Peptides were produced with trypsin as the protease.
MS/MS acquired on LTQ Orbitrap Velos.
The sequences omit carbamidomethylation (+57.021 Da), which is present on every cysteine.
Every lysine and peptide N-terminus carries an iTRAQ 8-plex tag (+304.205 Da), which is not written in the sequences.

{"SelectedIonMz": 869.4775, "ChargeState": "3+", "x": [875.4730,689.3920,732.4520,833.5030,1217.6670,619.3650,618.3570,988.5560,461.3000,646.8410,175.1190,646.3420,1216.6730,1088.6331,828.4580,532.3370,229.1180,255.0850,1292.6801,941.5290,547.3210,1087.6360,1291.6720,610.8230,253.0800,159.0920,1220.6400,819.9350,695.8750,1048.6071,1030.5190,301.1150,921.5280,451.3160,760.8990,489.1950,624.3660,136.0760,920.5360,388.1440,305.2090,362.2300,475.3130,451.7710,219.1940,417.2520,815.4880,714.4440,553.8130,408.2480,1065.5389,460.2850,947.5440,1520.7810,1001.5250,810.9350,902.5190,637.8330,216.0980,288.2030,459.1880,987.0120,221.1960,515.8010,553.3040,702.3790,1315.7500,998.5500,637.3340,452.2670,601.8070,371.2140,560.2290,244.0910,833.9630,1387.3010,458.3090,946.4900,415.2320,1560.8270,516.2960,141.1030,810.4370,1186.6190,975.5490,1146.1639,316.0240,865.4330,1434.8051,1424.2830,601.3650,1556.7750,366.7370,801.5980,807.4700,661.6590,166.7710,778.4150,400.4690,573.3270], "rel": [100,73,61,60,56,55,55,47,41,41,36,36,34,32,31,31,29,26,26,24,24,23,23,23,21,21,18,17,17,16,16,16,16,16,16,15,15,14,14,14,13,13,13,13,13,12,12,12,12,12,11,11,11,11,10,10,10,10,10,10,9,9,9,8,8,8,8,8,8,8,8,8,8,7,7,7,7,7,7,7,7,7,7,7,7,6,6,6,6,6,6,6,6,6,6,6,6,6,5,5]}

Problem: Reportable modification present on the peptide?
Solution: No modifications to list.

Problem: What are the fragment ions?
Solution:
- y1, 175.1190
- y2, 288.2030
- y4, 460.2850
- y5, 547.3210
- y6, 618.3570
- y7, 689.3920
- y8, 875.4730
- y9, 988.5560
- y10, 1087.6360
- y11, 1216.6730
- y12, 1315.7500
- b1, 362.2300
- b2, 461.3000
- b3, 532.3370
- b4, 619.3650
- b5, 732.4520
- b6, 833.5030
- b7, 920.5360
- b8, 1048.6071
- b10, 1220.6400
- b11, 1291.6720
- b4-18, 601.3650
- b5-18, 714.4440
- b6-18, 815.4880
- b7-18, 902.5190
- internal SQ, 216.0980
- internal VE, 229.1180
- internal GDA, 244.0910
- internal QGD, 301.1150
- internal SQGD, 388.1440
- imm W, 159.0920
- b11 13C, 1292.6801

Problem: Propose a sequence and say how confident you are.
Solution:
#1 GVASITSQGDAVEVLWAASTAIR | 99%

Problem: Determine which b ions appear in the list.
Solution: b1, b2, b3, b4, b5, b6, b7, b8, b10 and b11.

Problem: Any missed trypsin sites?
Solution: Zero missed sites.

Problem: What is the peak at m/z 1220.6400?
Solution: The peak at m/z 1220.6400 comes from b10, that is, the first 10 residues (GVASITSQGD), charge 1+.

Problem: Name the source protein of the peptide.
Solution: PsbP C-terminal domain-containing protein (PTTT1_LOCUS44859, A0A8J9T4G4), residues 254 to 276.